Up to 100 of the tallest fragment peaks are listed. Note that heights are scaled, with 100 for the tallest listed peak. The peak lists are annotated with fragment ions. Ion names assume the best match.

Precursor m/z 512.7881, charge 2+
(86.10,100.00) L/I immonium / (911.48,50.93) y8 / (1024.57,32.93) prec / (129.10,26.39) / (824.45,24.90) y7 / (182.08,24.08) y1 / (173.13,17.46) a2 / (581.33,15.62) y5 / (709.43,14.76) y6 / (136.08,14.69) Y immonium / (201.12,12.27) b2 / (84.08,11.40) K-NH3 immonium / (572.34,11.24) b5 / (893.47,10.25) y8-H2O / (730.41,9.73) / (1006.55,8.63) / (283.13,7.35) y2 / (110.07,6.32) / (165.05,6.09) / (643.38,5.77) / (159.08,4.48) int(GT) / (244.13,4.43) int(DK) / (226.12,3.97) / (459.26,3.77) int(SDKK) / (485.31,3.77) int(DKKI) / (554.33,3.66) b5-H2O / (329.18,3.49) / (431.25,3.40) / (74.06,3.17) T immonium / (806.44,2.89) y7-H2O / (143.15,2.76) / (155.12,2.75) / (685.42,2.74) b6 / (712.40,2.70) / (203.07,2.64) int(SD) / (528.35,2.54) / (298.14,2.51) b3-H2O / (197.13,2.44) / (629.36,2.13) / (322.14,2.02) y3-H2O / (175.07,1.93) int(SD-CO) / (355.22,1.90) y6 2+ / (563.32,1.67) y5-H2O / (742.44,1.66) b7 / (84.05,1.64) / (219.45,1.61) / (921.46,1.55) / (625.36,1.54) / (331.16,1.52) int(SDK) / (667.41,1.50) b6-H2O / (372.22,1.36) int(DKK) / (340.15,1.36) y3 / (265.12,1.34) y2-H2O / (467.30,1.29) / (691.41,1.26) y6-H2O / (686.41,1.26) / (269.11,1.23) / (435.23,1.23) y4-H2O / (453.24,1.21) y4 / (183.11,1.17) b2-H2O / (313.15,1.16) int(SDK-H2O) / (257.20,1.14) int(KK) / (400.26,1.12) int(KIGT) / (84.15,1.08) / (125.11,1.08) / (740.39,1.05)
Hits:
#1 LSDKKIGTY, 99%
Mods: none; Calculated monoisotopic mass: 1023.5601 Da; Mass error: +1.5 ppm; Backbone bonds with an ion: 8 of 8; Measured neutral mass: 1023.562 Da

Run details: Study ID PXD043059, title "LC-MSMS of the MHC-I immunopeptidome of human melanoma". This one is from Homo sapiens. The sample: extract: MHC class I immunoprecipitated peptides. Enzyme field: none; sample not digested. Mass spectrometer used: orbitrap.